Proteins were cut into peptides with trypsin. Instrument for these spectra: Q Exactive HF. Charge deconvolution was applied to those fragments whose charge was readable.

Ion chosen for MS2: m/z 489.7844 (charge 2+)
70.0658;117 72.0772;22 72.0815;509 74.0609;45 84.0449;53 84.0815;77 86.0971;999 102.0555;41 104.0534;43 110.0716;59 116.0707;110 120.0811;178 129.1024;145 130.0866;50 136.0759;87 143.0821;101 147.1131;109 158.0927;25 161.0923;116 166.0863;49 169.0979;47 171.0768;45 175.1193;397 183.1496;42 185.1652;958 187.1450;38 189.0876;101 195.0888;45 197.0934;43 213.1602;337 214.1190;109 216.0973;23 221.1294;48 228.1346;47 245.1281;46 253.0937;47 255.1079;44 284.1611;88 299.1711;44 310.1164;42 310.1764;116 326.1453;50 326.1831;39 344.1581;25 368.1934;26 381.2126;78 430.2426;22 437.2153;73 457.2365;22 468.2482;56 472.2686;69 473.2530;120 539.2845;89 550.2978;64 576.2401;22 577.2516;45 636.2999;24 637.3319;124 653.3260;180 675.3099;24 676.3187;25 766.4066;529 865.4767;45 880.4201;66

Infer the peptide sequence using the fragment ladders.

The precursor, m/z 489.7844 with charge state 2+, has neutral mass 977.554 Da.

The y ions, taken from the C-terminus, build up from water plus a proton (19.018):
y1 147.1131: +128.0953 = K
y2 310.1764: +163.0633 = Y
y3 381.2126: +71.0362 = A
y4 468.2482: +87.0356 = S
y5 539.2845: +71.0363 = A
y6 653.3260: +114.0415 = N
y7 766.4066: +113.0806 = L/I
y8 865.4767: +99.0701 = V
From: last y ion; to: whole peptide (MH+); difference: 113.08 = L/I

Matched to LVLNASAYK, 977.555 Da calc. The masses do not tell L from I, so that choice is not read from the ladders.

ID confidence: 0.99
Peak identities:
* 86.0971 = L/I immonium
* 185.1652 = a2
* 766.4066 = y7
* 72.0815 = V immonium
* 213.1602 = b2
* 653.3260 = y6
* 129.1024 = y1-H2O
* 310.1764 = y2
* 147.1131 = y1
* 539.2845 = y5
* 136.0759 = Y immonium
* 381.2126 = y3
* 84.0815 = K-NH3 immonium
* 468.2482 = y4
* 130.0866 = y1-NH3
* 228.1346 = internal LN
* 865.4767 = y8
* 299.1711 = internal LNA
* 344.1581 = internal NASA
* 636.2999 = y6-NH3